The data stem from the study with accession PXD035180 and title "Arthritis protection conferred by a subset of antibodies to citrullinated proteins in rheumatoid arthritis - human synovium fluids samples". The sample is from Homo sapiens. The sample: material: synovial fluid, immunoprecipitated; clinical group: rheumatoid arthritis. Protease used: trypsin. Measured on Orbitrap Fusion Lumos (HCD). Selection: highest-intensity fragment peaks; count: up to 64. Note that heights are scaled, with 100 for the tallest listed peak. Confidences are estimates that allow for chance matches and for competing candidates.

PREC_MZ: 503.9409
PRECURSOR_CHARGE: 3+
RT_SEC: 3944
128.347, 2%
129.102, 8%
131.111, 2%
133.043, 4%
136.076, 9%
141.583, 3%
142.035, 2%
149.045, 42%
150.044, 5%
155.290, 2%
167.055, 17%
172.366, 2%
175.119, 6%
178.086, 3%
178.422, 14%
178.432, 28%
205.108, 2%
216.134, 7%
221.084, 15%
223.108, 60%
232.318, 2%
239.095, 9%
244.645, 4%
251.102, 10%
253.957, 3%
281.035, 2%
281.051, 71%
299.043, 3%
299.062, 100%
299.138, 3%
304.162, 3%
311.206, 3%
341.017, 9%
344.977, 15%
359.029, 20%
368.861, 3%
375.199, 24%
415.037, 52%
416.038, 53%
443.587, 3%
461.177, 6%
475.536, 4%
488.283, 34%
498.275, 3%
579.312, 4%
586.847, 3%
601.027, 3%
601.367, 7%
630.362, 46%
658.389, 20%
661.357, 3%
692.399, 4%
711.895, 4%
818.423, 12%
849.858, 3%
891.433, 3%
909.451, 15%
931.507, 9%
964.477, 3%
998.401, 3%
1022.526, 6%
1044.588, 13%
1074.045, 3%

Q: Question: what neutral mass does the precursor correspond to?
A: 1508.801 Da, i.e. (m/z − 1.00728) × 3.

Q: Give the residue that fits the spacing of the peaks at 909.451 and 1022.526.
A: Gap of 113.075 observed, consistent with residue mass 113.084 for leucine or isoleucine (L/I).

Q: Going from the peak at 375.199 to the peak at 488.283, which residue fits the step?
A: The difference is 113.084, which corresponds to leucine or isoleucine (L/I), residue mass 113.084.

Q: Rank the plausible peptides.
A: {"SYSKLLC(cam)GLLAER": "99%"}

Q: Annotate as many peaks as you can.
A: 133.043 (immonium C(cam)), 136.076 (immonium Y), 175.119 (y1), 223.108 (a2), 244.645 (y4(2+)), 251.102 (b2), 304.162 (y2), 375.199 (y3), 488.283 (y4), 579.312 (b5), 586.847 (y10(2+)), 601.367 (y5), 630.362 (y11(2+)), 658.389 (y6), 692.399 (b6), 711.895 (y12(2+)), 818.423 (y7), 891.433 (b8-H2O), 909.451 (b8), 931.507 (y8), 1022.526 (b9), 1044.588 (y9)

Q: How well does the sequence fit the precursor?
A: Since the calculated m/z is 503.9413, the error works out to -0.8 ppm.

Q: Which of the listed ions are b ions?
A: b2, b5, b6, b8 and b9.